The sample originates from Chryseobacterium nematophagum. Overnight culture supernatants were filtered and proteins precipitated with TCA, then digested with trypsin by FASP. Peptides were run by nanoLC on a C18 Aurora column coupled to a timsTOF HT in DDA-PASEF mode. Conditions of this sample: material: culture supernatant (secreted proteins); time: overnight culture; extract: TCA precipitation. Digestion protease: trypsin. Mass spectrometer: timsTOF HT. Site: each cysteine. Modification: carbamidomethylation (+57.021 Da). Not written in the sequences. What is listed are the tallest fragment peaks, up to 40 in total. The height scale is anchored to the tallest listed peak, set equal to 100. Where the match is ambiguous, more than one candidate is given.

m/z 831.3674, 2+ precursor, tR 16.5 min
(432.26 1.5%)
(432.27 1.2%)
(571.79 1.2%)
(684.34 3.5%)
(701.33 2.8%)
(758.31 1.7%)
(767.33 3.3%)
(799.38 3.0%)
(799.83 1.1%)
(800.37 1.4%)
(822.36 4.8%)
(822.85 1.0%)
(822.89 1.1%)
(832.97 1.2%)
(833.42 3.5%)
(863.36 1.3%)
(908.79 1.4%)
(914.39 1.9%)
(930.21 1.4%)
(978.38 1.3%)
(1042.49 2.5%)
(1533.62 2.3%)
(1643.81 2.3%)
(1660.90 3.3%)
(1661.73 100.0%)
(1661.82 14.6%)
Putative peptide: MEEMVKDDHDREK
Confidence: firm, 99%
Competing matches: -
Mods: none
Calculated mass: 1660.7185 Da
Intensity explained: 76%
Bond coverage: 7 of 12
Explained peaks: 432.26 = y(3) | 684.34 = y(5) | 799.38 = y(6) | 914.39 = y(7) | 1042.49 = y(8) | 701.33 = y(11)++ | 863.36 = b(7) | 978.38 = b(8) | 758.31 = b(12)++ | 822.36 = prec-H2O++ | 822.85 = prec-NH3++ | 1661.73 = prec